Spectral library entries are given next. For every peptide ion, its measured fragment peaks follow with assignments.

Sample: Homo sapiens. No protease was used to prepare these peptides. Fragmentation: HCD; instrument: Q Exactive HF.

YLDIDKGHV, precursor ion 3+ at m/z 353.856
<peaks>
84.0815 : 48 immonium K-NH3
86.0971 : 481 immonium L/I
88.0400 : 22 immonium D
91.0548 : 30
110.0718 : 34 immonium H
118.0867 : 42 y1
119.0495 : 111
129.1025 : 55
136.0759 : 1000 immonium Y
136.0803 : 20
147.0443 : 83
169.0974 : 18
183.1131 : 41
195.0880 : 34 internal GH
201.1237 : 239 internal LD-CO
229.1186 : 96 internal LD
240.1709 : 15
244.1295 : 16 internal DK
249.1601 : 97 a2
255.1454 : 49 y2
277.1552 : 17 b2
278.1477 : 18 y5++
285.0100 : 19
312.1669 : 63 y3
319.6671 : 19
333.6640 : 17
334.6902 : 74 y6++
387.7076 : 18
392.2043 : 84 y7++
410.2152 : 25
438.2100 : 29 internal DKGH
440.2632 : 52 y4
448.7460 : 54 y8++
467.2984 : 76
551.2950 : 18
555.2894 : 101 y5
638.3267 : 20
666.3208 : 19
668.3742 : 45 y6
783.4003 : 46 y7
</peaks>
Estimated confidence: 99%

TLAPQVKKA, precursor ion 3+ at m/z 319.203
<peaks>
69.0707 : 68
70.0659 : 278 immonium P
72.0816 : 53 immonium V
74.0608 : 268 a1
84.0452 : 182 immonium Q-NH3
84.0815 : 175 immonium K-NH3
86.0972 : 542 immonium L/I
101.0716 : 132 immonium Q
102.0556 : 77
110.0719 : 101
129.1027 : 253
132.1022 : 54
141.1026 : 112 internal AP-CO
157.1339 : 123 internal LA-CO
169.0974 : 71 internal AP
169.1339 : 59
173.0926 : 70
185.1287 : 65 internal LA
187.1446 : 800 a2
201.0875 : 50
212.1644 : 72
215.1395 : 107 b2
218.1504 : 90 y2
226.1193 : 114 internal PQ
245.0318 : 61
273.0264 : 50
278.0181 : 77
291.1924 : 175
300.1983 : 66
301.2110 : 72
308.8078 : 54
327.2025 : 82 y6-NH3++
335.7165 : 1000 y6++
346.2454 : 53 y3
371.2350 : 305 y7++
403.6964 : 57
445.3137 : 90 y4
556.3442 : 56 y5-NH3
573.3733 : 78 y5
670.4257 : 120 y6
</peaks>
Estimated confidence: 99%